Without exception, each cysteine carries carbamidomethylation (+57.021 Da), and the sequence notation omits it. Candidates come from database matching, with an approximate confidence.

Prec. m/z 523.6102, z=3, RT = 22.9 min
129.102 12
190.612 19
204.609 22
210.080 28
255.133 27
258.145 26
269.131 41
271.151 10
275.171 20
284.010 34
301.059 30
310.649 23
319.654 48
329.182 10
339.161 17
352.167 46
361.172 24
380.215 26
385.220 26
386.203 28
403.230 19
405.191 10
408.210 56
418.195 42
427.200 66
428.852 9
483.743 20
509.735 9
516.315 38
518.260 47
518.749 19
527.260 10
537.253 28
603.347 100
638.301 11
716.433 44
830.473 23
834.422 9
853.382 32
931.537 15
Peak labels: {"275.171": "y_2", "403.230": "y_3", "516.315": "y_4", "603.347": "y_5", "716.433": "y_6", "830.473": "y_7", "271.151": "b_2", "408.210": "b_3", "204.609": "b_3^2", "537.253": "b_4", "269.131": "b_4^2", "638.301": "b_5", "319.654": "b_5^2", "427.200": "b_7^2", "483.743": "b_8^2", "527.260": "b_9^2", "129.102": "y_1-H2O", "258.145": "y_2-NH3", "385.220": "y_3-H2O", "386.203": "y_3-NH3", "310.649": "b_5-H2O^2", "361.172": "b_6-H2O^2", "418.195": "b_7-H2O^2", "518.749": "b_9-NH3^2", "380.215": "a_3", "329.182": "internal TNL"}
Peptide call: RNHETTNLSIQQK
Confidence: almost certain, 99%
Alternative assignments: none close
Molecular formula: C64H109N23O23
Precursor error: +1.3 ppm
Share of listed intensity explained: 70%
Bond coverage: 10 of 12
Source protein: Sentrin-specific protease 6 (SENP6, Q9GZR1)
Location: 724-736

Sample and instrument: The specimen is from Homo sapiens. Proteins were proteolysed with trypsin. Fragmentation type: HCD.